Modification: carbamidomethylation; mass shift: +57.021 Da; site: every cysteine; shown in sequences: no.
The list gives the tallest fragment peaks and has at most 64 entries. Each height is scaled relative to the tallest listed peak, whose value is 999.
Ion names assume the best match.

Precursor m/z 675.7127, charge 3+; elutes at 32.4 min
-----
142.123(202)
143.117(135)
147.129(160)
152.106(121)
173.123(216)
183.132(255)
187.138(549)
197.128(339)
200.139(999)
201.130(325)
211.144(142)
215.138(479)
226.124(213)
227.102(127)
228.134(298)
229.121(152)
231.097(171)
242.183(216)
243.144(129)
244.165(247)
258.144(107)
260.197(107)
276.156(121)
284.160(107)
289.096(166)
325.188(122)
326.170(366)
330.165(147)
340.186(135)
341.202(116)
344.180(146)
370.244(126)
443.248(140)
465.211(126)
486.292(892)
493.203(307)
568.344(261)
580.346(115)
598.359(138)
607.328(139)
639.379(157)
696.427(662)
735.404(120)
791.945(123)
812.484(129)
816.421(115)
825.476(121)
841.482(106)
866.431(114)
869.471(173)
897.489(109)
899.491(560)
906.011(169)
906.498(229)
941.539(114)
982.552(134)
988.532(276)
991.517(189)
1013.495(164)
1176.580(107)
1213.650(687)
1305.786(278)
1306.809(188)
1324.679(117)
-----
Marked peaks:
197.128: b2-18
215.138: b2
258.144: y2-18
276.156: y2
326.170: b3-18
330.165: TEV internal
340.186: EPL internal
344.180: b3
370.244: LKQ internal
443.248: b4
486.292: y4
607.328: y10^2
696.427: y6
735.404: y12^2
791.945: y13^2
812.484: b7
825.476: y7
841.482: y14^2
897.489: y15-17^2
906.011: y15^2
988.532: y8
1213.650: y10
1324.679: y11-17
Top hit: LTEVLKQPQYEPLPIEK 0.99
Modifications: none | Matched intensity: 40% | Bonds covered: 10 of 16 | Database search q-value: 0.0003 | Precursor neutral mass: 2024.116 Da | Stretches of unproven order: L1-T2, K6-Q7, P8-Q9, P12-L13, P14-I15, E16-K17

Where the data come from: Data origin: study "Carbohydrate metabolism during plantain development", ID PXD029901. The sample analysed here came from Musa AAB Group. The sample: material: fruit pulp; extract: phenol extraction, ammonium acetate precipitation, tryptic digest. The protein sample was treated with trypsin for digestion. The experiment used Q Exactive as its mass spectrometer.